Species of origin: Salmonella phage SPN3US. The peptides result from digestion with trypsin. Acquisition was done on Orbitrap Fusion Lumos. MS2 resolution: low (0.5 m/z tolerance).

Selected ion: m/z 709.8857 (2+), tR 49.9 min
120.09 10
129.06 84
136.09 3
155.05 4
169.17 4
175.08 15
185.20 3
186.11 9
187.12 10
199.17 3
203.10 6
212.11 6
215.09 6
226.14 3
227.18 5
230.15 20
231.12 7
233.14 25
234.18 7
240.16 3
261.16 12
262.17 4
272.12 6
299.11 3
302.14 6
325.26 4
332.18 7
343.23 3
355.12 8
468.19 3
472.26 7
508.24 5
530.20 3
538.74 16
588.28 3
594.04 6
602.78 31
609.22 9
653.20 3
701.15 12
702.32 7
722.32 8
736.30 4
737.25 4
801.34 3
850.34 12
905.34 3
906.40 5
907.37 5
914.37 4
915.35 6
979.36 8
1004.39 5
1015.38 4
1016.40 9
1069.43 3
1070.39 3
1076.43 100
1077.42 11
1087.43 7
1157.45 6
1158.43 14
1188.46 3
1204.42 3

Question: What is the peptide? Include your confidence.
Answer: LTKPEQLTAFDR, 99%

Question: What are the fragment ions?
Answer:
mz,ion
120.09,immonium F
175.08,y1
187.12,a2
215.09,b2
272.12,y2-H2O
325.26,b3-H2O
343.23,b3
508.24,y4
538.74,y9(2+)
602.78,y10(2+)
609.22,y5
722.32,y6
850.34,y7
979.36,y8
1076.43,y9
1077.42,y9 isotope

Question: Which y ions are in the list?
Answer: y1, y4, y5, y6, y7, y8, y9 and y10.

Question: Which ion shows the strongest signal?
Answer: m/z 1076.43 is identified as y9, representing the last 9 residues (PEQLTAFDR), charge 1+.

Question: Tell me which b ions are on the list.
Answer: b2 and b3.

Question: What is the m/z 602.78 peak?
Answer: The signal at m/z 602.78 is annotated y10(2+): the last 10 residues (KPEQLTAFDR), charge 2+.